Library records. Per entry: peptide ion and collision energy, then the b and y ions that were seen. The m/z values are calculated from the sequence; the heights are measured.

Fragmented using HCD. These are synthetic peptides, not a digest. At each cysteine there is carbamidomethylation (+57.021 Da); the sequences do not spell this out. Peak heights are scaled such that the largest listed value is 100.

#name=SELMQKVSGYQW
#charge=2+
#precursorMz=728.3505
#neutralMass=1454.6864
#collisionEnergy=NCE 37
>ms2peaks
205.097 <28> <y1>
217.082 <100> <b2>
330.166 <55> <b3>
333.156 <8> <y2>
461.206 <9> <b4>
496.219 <1> <y3>
589.265 <7> <b5>
640.273 <1> <y5>
717.360 <4> <b6>
739.341 <2> <y6>
816.428 <11> <b7>
867.436 <7> <y7>
903.460 <5> <b8>
960.482 <6> <b9>
995.495 <4> <y8>
1123.545 <3> <b10>
1126.535 <2> <y9>
//

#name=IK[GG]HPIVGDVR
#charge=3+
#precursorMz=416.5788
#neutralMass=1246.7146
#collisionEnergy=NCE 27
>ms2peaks
175.119 <5> <y1>
247.148 <1> <b3^2>
273.156 <2> <y5^2>
274.187 <100> <y2>
295.674 <2> <b4^2>
352.216 <8> <b5^2>
356.229 <4> <b2>
378.224 <22> <y7^2>
389.214 <3> <y3>
401.750 <3> <b6^2>
446.236 <29> <y4>
446.754 <13> <y8^2>
487.775 <7> <b8^2>
493.288 <28> <b3>
545.304 <69> <y5>
567.823 <11> <y9^2>
590.341 <3> <b4>
658.388 <7> <y6>
703.425 <4> <b5>
755.441 <20> <y7>
892.500 <2> <y8>
//

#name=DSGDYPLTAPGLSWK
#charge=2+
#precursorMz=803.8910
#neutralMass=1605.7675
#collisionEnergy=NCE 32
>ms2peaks
147.113 <5> <y1>
203.066 <12> <b2>
260.088 <12> <b3>
333.192 <8> <y2>
375.115 <46> <b4>
420.224 <13> <y3>
533.308 <3> <y4>
535.306 <11> <y10^2>
538.178 <20> <b5>
590.330 <3> <y5>
616.837 <4> <y11^2>
635.231 <2> <b6>
687.382 <93> <y6>
748.315 <3> <b7>
758.420 <30> <y7>
849.362 <2> <b8>
859.467 <34> <y8>
920.400 <2> <b9>
972.551 <16> <y9>
1069.604 <100> <y10>
1232.667 <8> <y11>
1347.694 <1> <y12>
1404.716 <1> <y13>
//

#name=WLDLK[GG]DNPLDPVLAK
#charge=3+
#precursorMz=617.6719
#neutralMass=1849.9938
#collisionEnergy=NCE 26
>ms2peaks
147.113 <9> <y1>
218.150 <11> <y2>
264.181 <3> <y5^2>
300.171 <42> <b2>
331.234 <11> <y3>
415.198 <13> <b3>
426.763 <96> <y8^2>
483.785 <7> <y9^2>
500.248 <3> <b7^2>
527.355 <71> <y5>
528.282 <8> <b4>
548.775 <9> <b8^2>
605.317 <8> <b9^2>
642.382 <100> <y6>
662.367 <17> <y11^2>
718.909 <12> <y12^2>
755.466 <30> <y7>
776.422 <89> <y13^2>
832.965 <40> <y14^2>
852.519 <71> <y8>
852.951 <4> <b14^2>
885.446 <12> <b6>
966.562 <7> <y9>
999.489 <29> <b7>
1081.589 <12> <y10>
//

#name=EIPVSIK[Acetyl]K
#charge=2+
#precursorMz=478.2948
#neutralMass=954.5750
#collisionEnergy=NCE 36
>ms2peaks
147.113 <9> <y1>
243.134 <7> <b2>
317.218 <78> <y2>
357.231 <42> <y6^2>
430.302 <15> <y3>
517.334 <100> <y4>
616.403 <44> <y5>
713.456 <47> <y6>
//

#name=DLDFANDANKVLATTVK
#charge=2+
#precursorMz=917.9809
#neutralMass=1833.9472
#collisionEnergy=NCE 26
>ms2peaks
147.113 <16> <y1>
229.118 <15> <b2>
246.181 <13> <y2>
344.145 <38> <b3>
347.229 <22> <y3>
448.277 <26> <y4>
491.214 <14> <b4>
519.314 <30> <y5>
562.251 <19> <b5>
602.286 <4> <b11^2>
632.398 <24> <y6>
637.359 <17> <y12^2>
672.878 <19> <y13^2>
694.346 <12> <b13^2>
731.466 <13> <y7>
746.412 <100> <y14^2>
791.321 <5> <b7>
803.925 <52> <y15^2>
859.561 <5> <y8>
860.467 <37> <y16^2>
862.358 <5> <b8>
973.604 <18> <y9>
1044.641 <25> <y10>
1159.668 <14> <y11>
1203.564 <17> <b11>
1273.711 <28> <y12>
1316.648 <11> <b12>
1344.748 <22> <y13>
1387.685 <14> <b13>
//

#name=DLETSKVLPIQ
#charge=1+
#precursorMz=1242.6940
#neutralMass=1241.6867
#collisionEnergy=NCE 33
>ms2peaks
147.076 <6> <y1>
229.118 <17> <b2>
260.160 <6> <y2>
357.213 <17> <y3>
358.161 <28> <b3>
459.209 <30> <b4>
470.297 <17> <y4>
546.241 <16> <b5>
674.336 <20> <b6>
697.461 <4> <y6>
773.404 <100> <b7>
784.493 <2> <y7>
886.488 <61> <b8>
983.541 <6> <b9>
1096.625 <4> <b10>
//